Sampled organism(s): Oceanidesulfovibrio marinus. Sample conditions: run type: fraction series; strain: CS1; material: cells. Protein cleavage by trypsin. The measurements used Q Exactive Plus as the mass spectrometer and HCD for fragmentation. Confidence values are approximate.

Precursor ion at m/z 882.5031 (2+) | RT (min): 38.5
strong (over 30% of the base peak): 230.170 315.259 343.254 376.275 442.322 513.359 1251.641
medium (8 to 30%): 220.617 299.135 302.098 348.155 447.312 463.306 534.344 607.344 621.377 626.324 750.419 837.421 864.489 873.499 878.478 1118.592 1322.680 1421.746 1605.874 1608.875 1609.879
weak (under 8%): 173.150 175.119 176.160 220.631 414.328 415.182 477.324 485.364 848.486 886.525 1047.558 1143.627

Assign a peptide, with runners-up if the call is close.
1. (+229.16)-IVAPFEQESGTK(+229.16) (prob. 99%)

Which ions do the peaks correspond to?
b3 at 513.359 | whole tag at 230.170 | b1 at 343.254 | b2 at 442.322 | y9 at 1251.641 | y1 at 376.275 | a1 at 315.259 | y4 at 621.377 | y10 at 1322.680 | y11 at 1421.746 | y3 at 534.344 | parent-H2O 2+ at 873.499 | y6 at 878.478 | y5 at 750.419 | y9 2+ at 626.324 | y2 at 477.324 | b6 at 886.525 | a3 at 485.364 | b8 at 1143.627 | a2 at 414.328

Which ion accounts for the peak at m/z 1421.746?
At m/z 1421.746 the ion is y11, which denotes the last 11 residues (VAPFEQESGTK), charge 1+.

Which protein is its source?
Nitronate monooxygenase (E8L03_19820, A0ABX6NMT6), residues 194 to 205; number of other genes with the same peptide: 1.